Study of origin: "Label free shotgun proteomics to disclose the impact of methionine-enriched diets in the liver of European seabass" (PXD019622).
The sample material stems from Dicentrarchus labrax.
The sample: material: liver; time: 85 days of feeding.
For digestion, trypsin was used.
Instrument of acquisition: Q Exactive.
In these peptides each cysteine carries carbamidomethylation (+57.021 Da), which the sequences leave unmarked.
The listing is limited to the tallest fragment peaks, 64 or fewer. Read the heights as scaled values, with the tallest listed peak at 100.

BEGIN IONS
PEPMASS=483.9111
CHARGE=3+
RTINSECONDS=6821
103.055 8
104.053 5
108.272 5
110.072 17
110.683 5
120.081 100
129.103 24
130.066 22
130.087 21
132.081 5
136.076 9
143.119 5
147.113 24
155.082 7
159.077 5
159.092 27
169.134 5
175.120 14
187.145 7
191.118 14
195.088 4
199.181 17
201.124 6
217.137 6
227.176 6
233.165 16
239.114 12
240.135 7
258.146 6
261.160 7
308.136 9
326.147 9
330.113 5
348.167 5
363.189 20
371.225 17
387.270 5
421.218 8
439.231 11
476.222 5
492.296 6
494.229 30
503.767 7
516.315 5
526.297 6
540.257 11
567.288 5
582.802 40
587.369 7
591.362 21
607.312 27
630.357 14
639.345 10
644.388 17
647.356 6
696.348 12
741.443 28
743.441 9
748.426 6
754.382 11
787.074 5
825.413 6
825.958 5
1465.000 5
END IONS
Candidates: {"THSLWAFLMSEK": "almost certain, 99%"}
PTMs: none
Elemental formula: C67H100N16O18S
Theoretical neutral mass: 1448.7122 Da
Error: -0.5 ppm
Explained intensity: 51%
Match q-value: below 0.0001
From protein: Myotubularin phosphatase domain-containing protein (mtmr6, A0A8C4EMU4)
Observed mass: 1448.711 Da
Order not shown by the fragments: T1-H2, S10-E11
Annotated peaks: 104.053 -> immonium M, 110.072 -> immonium H, 120.081 -> immonium F, 129.103 -> y1-H2O+, 130.087 -> y1-NH3+, 147.113 -> y1+, 159.092 -> immonium W, 201.124 -> internal SL, 233.165 -> internal FL-CO, 239.114 -> b2+, 258.146 -> y2-H2O+, 261.160 -> internal FL, 308.136 -> b3-H2O+, 326.147 -> b3+, 363.189 -> y3+, 421.218 -> b4-H2O+, 439.231 -> b4+, 476.222 -> y4-H2O+, 494.229 -> y4+, 607.312 -> y5+, 696.348 -> b6+, 754.382 -> y6+, 825.413 -> y7+